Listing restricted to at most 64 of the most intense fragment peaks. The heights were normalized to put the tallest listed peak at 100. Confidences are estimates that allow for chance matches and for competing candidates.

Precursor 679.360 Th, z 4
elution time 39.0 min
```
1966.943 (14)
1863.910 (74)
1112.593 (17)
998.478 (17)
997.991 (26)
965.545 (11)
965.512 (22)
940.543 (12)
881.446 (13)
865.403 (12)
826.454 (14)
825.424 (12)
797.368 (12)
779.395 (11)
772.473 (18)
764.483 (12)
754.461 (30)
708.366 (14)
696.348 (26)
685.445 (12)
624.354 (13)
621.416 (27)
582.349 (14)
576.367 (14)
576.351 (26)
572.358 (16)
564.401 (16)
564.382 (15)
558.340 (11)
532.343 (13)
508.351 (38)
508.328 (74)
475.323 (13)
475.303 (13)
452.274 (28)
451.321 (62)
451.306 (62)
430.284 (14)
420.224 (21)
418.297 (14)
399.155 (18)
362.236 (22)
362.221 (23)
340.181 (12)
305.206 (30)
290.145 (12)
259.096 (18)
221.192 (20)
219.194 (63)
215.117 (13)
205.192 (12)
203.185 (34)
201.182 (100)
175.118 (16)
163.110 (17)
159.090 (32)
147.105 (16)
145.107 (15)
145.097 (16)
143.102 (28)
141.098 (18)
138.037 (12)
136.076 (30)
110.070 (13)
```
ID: (itraq8)-FEDTWQEQRPIEMVLGK(itraq8) [0.90]
PTMs: an iTRAQ 8-plex tag on the N-terminus and an iTRAQ 8-plex tag on K17
Formula: C108[13C]14H192N30[15N]2O35S
Calculated mass: 2713.4359 Da
Intensity explained: 19%
Precursor neutral mass: 2713.411 Da
Stretches of unproven order: E2-D3, T4-E12, L15-G16
Interpreted peaks:
ion	m/z
W immonium	159.09
y1	451.32
b1	452.27
y3	621.42
b3	696.35
b4-18	779.40
b13^2	997.99
b12	1863.91

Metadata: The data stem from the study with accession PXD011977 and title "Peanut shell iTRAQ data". The specimen is from Arachis hypogaea. Sample details: run type: fraction series; material: shell; extract: high-pH reversed-phase peptide fraction; itraq channels: mixed treatment conditions. Digested with trypsin. Data were collected on TripleTOF 5600.